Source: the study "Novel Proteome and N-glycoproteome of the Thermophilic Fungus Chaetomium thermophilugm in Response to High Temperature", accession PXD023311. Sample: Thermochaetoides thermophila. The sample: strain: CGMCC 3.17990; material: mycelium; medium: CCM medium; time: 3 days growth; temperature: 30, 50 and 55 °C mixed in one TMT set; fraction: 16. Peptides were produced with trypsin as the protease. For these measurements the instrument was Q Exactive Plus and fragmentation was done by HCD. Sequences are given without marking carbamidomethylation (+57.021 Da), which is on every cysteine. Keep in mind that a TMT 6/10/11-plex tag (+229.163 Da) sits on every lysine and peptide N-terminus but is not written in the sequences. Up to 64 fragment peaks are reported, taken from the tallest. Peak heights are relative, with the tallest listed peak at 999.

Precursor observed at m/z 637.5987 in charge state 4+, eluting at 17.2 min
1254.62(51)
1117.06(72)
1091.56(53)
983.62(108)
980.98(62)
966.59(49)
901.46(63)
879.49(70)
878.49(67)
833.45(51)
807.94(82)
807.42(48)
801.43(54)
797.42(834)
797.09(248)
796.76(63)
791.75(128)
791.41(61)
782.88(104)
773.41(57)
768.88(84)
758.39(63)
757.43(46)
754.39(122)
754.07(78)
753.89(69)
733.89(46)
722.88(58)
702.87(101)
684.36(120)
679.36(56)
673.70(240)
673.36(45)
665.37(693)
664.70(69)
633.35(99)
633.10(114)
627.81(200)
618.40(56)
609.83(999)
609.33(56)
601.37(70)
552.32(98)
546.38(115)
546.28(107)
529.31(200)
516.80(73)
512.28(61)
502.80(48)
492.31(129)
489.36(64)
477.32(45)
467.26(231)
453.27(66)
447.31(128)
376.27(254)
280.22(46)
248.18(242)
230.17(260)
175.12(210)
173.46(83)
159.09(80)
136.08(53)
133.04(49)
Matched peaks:
ion	m/z
y1+ +R	175.12
y5+	529.31
y7+ +PK	983.62
y7++	492.31
y9++ +WC	665.37
y10++ +D	722.88
y12++ +VA	807.94
y15++ +CGE	980.98
b4++	467.26
b5++ +V	516.80
b6++ +A	552.32
b7++ +D	609.83
b8++ +W	702.87
b9++ +C	782.88
b11+++ +PK	673.70
b14+++ +PGS	754.07
b15+++ +I	791.75
y5-NH3+	512.28
y7-NH3+	966.59
p-H2O++++	633.10
p-NH3++++	633.35
internal WCPK	801.43
imm. C(cam)	133.04
imm. W	159.09
intact tag	230.17
b14+++ isotope	754.39
ID: KCGEVADWCPKPGSIR
Match probability: 0.99
Competing matches: none found
Mods: only the fixed ones; Chemical formula: C103[13C]12H186N27[15N]3O30S2; Calculated monoisotopic mass: 2546.3706 Da; Share of listed intensity explained: 53%; Bond coverage: 10 of 15; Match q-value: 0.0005; Residues the ladder does not order: C2-E4, P10-K11, P12-S14